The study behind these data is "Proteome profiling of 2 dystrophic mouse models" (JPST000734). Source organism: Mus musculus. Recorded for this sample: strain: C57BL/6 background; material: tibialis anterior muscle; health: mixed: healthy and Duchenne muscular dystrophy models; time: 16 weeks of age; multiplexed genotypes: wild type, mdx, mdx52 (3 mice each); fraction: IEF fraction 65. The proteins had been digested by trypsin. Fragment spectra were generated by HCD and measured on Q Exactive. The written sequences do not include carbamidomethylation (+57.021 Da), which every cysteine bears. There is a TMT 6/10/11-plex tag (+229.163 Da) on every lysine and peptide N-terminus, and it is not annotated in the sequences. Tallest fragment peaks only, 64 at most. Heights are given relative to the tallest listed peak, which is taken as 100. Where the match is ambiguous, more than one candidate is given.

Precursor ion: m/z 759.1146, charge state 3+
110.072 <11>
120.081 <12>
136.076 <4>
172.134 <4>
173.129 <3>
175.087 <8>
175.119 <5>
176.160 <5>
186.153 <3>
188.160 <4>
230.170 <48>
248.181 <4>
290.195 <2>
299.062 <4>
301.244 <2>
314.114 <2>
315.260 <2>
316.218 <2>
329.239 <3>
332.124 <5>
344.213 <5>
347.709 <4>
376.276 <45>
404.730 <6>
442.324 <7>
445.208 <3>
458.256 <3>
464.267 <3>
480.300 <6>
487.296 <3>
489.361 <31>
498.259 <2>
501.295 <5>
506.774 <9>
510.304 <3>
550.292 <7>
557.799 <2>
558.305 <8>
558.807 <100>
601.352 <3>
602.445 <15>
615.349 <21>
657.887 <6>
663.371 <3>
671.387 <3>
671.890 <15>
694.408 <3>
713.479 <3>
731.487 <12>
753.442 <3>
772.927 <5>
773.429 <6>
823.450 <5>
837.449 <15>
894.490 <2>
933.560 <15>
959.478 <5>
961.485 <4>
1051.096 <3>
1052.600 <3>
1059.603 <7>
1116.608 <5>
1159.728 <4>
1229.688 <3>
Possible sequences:
1. NNGKEDLIW(+15.99)EILK, probability 0.90
Elemental formula: C95[13C]12H174N21[15N]3O29 | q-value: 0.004 | From protein: Serotransferrin (Tf, Q921I1) | Position in protein: 275-287 | Protein's organism: Mus musculus | Precursor neutral mass: 2274.322 Da
What each peak is: {"tag ion": 230.17, "internal W(+15.99)E-H2O": 314.11, "a1": 316.22, "internal W(+15.99)E": 332.12, "b1": 344.21, "y1": 376.28, "internal IW(+15.99)E": 445.21, "b2": 458.26, "y2": 489.36, "b5++": 501.30, "b6-NH3++": 550.29, "b6++": 558.81, "y3": 602.45, "b7++": 615.35, "b8-NH3++": 663.37, "b8++": 671.89, "y4-H2O": 713.48, "y4": 731.49, "precursor-NH3+++": 753.44, "b9++": 772.93, "b9++ 13C": 773.43, "b10++": 837.45, "y5": 933.56, "b6": 1116.61, "y7": 1159.73, "b7": 1229.69}